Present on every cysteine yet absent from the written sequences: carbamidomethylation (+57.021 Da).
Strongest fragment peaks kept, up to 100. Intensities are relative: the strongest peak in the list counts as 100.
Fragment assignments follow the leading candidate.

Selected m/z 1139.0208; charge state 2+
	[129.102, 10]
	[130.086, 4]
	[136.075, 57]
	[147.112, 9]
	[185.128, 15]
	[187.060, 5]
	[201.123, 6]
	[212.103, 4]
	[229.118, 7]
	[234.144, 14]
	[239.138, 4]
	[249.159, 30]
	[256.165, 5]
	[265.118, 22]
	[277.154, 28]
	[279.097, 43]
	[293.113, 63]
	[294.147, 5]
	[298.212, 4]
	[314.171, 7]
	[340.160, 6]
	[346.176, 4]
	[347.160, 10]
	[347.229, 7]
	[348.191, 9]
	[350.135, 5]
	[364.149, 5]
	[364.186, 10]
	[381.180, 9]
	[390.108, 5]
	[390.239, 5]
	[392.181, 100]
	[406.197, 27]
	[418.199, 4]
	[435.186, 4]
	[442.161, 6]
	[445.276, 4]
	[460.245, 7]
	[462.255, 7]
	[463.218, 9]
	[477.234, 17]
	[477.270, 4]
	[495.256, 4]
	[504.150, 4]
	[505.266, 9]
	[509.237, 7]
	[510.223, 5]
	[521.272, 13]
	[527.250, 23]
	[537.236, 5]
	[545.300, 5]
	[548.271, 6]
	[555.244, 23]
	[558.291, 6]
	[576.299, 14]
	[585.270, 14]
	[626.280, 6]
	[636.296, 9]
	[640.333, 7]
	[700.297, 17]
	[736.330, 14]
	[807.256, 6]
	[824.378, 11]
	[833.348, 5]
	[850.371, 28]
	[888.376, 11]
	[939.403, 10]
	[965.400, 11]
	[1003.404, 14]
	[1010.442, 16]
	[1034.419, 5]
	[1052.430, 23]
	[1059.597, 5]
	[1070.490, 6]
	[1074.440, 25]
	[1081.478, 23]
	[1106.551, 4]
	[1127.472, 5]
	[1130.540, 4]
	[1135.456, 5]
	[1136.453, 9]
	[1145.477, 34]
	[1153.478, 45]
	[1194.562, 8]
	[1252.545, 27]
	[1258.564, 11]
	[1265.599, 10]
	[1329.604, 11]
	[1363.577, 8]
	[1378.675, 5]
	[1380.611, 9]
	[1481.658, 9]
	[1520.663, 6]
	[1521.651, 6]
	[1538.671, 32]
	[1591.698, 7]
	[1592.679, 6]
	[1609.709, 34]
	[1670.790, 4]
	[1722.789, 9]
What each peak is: 129.10: y1-H2O | 130.09: y1-NH3 | 136.08: immonium Y | 147.11: y1 | 185.13: int(IA) | 201.12: int(VT) | 229.12: int(DL) | 234.14: y2 | 249.16: int(LY-CO) | 277.15: int(LY) | 279.10: b2 | 347.23: y3 | 348.19: int(YIA) | 364.19: a3 | 390.11: int(DNC) | 390.24: int(LYI) | 392.18: b3 | 462.26: y4 | 504.15: int(DNCN) | 505.27: int(DLYI) | 527.25: a4 | 537.24: b4-H2O | 555.24: b4 | 558.29: y5-H2O | 576.30: y5 | 736.33: y6 | 833.35: y7-NH3 | 850.37: y7 | 965.40: y8 | 1034.42: y9-H2O | 1052.43: y9 | 1106.55: b10-H2O | 1135.46: y10-H2O | 1136.45: y10-NH3 | 1153.48: y10 | 1252.55: y11 | 1363.58: y12-NH3 | 1380.61: y12 | 1481.66: y13 | 1520.66: y14-H2O | 1521.65: y14-NH3 | 1538.67: y14 | 1591.70: y15-H2O | 1592.68: y15-NH3 | 1609.71: y15 | 1722.79: y16
ID: YDLYIAGTQVTSDNCNDLSK
Probability correct: 0.99
Other possibilities: none close
Chemical formula: C96H149N25O37S
Theoretical neutral mass: 2276.0267 Da
Mass error: +0.2 ppm
Bonds covered: 18 of 19
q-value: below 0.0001
Order not shown by the fragments: Y1-D2

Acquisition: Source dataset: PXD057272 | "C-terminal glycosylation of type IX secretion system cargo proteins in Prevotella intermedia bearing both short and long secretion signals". Origin (species): Prevotella intermedia ATCC 25611 = DSM 20706. Sample details: strain: ATCC 25611; medium: brain-heart infusion and tryptic soy broth with hemin, vitamin K and cysteine; time: 24 h growth. Digestion of the proteins employed trypsin. Source instrument: Orbitrap Fusion Lumos.